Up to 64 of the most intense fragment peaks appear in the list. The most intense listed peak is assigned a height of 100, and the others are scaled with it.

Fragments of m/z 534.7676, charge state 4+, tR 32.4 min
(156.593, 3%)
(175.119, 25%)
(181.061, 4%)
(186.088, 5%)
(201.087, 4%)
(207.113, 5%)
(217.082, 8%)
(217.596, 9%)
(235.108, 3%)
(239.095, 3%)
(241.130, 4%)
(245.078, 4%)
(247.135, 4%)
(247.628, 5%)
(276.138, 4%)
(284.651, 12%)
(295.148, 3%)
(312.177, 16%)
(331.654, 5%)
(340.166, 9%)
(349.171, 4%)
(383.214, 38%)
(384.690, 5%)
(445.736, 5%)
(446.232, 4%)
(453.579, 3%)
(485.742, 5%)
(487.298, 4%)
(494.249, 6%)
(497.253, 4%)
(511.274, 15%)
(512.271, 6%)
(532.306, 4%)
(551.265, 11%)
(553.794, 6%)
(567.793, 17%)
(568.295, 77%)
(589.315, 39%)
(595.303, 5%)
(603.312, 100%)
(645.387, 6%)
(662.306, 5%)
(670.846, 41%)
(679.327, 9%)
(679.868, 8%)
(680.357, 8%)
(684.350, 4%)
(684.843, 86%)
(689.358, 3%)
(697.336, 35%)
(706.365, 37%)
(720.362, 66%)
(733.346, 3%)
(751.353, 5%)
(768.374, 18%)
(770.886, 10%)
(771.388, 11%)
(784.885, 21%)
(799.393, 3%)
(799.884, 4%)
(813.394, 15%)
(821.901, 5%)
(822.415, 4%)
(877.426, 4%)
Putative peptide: TRANFGSRPFAYAEGQAHR
Chance of being right: 99%
Molecular formula: C93H138N32O27
Monoisotopic mass: 2135.0409 Da
Protein match: HECT domain E3 ubiquitin protein ligase 4 (Hectd4, E9Q2E4)
Observed mass: 2135.041 Da
Order taken from the database: T1-G6, S7-R8, P9-F10
Ion assignments:
156.593  y2++
175.119  y1+
186.088  int(AN)
201.087  int(AE)
207.113  int(AY-CO)
235.108  int(AY)
241.130  b2-NH3+
247.628  y4-NH3++
276.138  y5-NH3++
284.651  y5++
295.148  y2-NH3+
312.177  y2+
340.166  y6-H2O++
349.171  y6++
383.214  y3+
384.690  y7++
445.736  b8++
485.742  b9-NH3++
494.249  y4-NH3+
497.253  y13+++
511.274  y4+
551.265  y5-NH3+
567.793  b10++
568.295  y5+
603.312  b11++
679.327  y6-H2O+
684.843  b12++
697.336  y6+
720.362  b13++
751.353  y7-NH3+
768.374  y7+
784.885  b14++
813.394  b15++
877.426  b16++

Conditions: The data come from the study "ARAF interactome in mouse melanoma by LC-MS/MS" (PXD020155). In terms of species, the sample is from Mus musculus. Sample conditions: strain: NRAS-mutated mouse melanoma cells; material: cultured melanoma cells; medium: HAM F-12 with 10% fetal bovine serum; extract: anti-ARAF immunoprecipitation, on-bead tryptic digest. The proteins were cleaved with trypsin. Mass spectrometer: Q Exactive HF-X. Fragmentation method: HCD.